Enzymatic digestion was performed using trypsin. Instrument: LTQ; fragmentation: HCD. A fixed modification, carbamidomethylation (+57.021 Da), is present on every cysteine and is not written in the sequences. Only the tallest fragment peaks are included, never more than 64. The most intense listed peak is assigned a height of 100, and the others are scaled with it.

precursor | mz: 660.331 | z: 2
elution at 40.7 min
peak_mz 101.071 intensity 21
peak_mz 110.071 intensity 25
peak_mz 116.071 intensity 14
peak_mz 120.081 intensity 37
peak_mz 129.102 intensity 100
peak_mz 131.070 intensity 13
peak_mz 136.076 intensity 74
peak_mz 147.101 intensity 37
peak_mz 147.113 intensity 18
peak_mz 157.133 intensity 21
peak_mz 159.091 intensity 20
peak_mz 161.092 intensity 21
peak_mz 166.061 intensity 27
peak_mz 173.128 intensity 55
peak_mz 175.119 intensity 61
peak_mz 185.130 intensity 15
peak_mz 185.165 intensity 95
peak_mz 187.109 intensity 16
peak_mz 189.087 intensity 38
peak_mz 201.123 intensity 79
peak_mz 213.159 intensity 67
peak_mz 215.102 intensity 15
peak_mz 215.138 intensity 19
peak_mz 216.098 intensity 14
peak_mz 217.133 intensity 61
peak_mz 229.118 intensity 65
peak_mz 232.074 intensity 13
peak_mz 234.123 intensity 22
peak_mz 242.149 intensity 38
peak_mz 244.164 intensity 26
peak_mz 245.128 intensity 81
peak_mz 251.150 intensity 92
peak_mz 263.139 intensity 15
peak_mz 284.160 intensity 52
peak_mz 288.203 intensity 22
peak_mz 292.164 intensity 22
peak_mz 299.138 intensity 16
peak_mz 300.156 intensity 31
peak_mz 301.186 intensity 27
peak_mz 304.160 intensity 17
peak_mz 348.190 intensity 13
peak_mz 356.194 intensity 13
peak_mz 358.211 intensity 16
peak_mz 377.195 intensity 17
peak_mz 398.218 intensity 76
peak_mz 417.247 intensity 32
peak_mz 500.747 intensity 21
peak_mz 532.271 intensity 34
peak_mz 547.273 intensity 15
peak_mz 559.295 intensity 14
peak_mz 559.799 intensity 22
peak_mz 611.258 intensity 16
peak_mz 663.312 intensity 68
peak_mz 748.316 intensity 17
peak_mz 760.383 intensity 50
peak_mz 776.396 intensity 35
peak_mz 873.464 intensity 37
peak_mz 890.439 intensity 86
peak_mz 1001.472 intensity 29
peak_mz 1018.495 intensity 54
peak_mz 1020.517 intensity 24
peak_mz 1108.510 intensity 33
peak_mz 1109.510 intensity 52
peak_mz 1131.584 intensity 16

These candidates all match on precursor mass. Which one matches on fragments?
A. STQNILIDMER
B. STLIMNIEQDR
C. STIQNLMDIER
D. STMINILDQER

Candidate C. The b and y ions that match come to 6 for A, 4 for B, 10 for C and 4 for D.

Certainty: high
Matched peaks:
y1: 175.119
y2: 304.160
y3: 417.247
y4: 532.271
y5: 663.312
y6: 776.396
y7: 890.439
y8: 1018.495
y9: 1131.584
b2: 189.087
y8-17: 1001.472
y8-18^2+: 500.747
b3-18: 284.160
a2: 161.092
internal-IQN: 356.194
immonium Q: 101.071